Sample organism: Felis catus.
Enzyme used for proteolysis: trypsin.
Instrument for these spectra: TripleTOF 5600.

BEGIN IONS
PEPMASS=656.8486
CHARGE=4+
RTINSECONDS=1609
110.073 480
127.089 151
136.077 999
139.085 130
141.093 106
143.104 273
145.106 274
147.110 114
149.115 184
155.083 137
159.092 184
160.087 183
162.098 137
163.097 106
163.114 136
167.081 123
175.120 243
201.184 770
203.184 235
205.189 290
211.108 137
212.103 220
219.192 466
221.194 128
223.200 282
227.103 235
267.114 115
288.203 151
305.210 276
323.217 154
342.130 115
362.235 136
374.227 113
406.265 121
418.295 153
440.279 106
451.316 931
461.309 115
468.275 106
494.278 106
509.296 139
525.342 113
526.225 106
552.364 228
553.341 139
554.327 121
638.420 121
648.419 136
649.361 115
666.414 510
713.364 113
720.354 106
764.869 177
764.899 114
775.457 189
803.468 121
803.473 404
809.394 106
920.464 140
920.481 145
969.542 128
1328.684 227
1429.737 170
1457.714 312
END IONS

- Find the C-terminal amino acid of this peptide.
  That is lysine (K).

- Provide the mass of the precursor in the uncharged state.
  M = (m/z − 1.00728) × 4 = 2623.365 Da.

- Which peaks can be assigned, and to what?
  y1: 451.316
y2: 552.364
b1: 406.265
b3: 666.414
b4: 803.473
b6(2+): 494.278
b9: 1328.684
b10: 1457.714
b11(2+): 764.869
y5-17: 803.468
b6-18: 969.542
b10-18(2+): 720.354
a2: 525.342
a3: 638.420
internal PED: 342.130
immonium H: 110.073
immonium Y: 136.077
cleaved tag: 305.210

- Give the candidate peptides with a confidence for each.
  1. [iTRAQ8plex]-TFLHPSPEDEAIYGPNTK[iTRAQ8plex]: 99%

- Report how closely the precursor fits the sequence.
  The error is -3.4 ppm, given a calculated m/z of 656.8509.

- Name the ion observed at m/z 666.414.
  That peak, m/z 666.414, is b3: the first 3 residues (TFL), charge 1+.